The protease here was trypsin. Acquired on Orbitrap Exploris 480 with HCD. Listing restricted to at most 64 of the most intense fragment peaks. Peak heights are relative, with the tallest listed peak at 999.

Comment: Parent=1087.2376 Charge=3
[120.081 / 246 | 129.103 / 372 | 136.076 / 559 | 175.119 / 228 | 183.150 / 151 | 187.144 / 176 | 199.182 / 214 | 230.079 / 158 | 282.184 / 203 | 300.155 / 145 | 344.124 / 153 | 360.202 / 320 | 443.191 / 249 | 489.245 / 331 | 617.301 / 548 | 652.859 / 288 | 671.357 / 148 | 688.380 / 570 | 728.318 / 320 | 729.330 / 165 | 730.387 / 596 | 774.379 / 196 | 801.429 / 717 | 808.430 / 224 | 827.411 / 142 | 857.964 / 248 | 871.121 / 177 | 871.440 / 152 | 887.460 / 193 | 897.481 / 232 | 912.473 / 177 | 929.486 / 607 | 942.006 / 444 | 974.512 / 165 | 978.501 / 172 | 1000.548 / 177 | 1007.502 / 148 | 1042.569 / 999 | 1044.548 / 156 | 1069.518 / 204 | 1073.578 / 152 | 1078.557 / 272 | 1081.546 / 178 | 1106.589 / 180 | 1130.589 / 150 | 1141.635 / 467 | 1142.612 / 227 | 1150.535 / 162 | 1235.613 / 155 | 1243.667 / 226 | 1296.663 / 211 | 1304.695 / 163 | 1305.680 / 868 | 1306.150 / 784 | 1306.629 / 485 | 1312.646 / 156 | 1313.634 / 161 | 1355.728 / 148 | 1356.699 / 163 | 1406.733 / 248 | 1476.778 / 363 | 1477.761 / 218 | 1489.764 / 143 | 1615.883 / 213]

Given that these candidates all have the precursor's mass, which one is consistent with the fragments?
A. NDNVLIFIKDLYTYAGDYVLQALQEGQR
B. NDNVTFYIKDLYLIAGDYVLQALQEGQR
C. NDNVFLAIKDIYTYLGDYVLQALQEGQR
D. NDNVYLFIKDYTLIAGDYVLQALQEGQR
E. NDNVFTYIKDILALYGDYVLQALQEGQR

C, that is, NDNVFLAIKDIYTYLGDYVLQALQEGQR.

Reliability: firm, 99%
Peaks accounted for: 120.08 imm(F); 136.08 imm(Y); 175.12 y1; 230.08 b2; 344.12 b3; 360.20 y3; 443.19 b4; 489.25 y4; 617.30 y5; 652.86 y11++; 730.39 y6; 774.38 b7; 801.43 y7; 827.41 b14-NH3++; 887.46 b8; 912.47 b16-NH3++; 929.49 y8; 978.50 b17++; 1042.57 y9; 1081.55 precursor-NH3+++; 1130.59 b10; 1141.64 y10; 1243.67 b11; 1304.70 y11; 1406.73 b12; 1489.76 b13-H2O